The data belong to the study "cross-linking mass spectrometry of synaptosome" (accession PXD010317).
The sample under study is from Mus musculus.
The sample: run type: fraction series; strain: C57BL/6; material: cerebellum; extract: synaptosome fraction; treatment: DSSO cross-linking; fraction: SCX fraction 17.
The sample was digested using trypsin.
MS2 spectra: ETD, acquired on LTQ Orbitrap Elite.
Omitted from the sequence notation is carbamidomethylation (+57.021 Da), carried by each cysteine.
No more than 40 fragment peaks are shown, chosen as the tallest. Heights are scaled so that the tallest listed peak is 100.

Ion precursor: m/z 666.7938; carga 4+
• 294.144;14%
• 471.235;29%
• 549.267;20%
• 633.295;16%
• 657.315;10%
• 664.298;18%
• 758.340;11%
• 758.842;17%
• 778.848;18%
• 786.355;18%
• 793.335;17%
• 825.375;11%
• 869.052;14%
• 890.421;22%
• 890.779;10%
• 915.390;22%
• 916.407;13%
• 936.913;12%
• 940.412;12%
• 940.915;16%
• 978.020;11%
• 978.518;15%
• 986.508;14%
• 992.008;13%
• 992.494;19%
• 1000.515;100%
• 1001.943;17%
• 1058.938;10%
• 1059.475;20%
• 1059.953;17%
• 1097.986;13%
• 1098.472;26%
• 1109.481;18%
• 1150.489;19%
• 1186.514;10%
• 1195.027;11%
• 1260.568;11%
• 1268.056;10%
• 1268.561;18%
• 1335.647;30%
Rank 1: EFAPSDEELDSYRHGEEWDPQK - 99%
Modifications: none; Molecular formula: C116H162N30O43; Calculated mass: 2663.1412 Da; Precursor error: +1.8 ppm; Matched intensity: 50%; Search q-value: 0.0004; Source protein: Sperm-associated antigen 7 (Spag7, Q7TNE3); Location: 110-131; Species: Mus musculus; Residues whose order the peaks leave open: E1-F2, A3-S5, E8-D10, S11-Y12, H14-G15, D19-Q21
Ion assignments: 294.144: c2, 471.235: z4, 549.267: c5, 633.295: z10++, 657.315: z5, 664.298: c6, 758.340: z12++, 758.842: z12++ iso1, 778.848: c13++, 786.355: z6, 793.335: c7, 915.390: z7, 916.407: z7+H, 936.913: z15++, 940.412: c16++, 940.915: c16++ iso1, 1058.938: z17++, 1097.986: c18++, 1109.481: z9, 1150.489: c10, 1186.514: z20++, 1268.056: c21++, 1268.561: c21++ iso1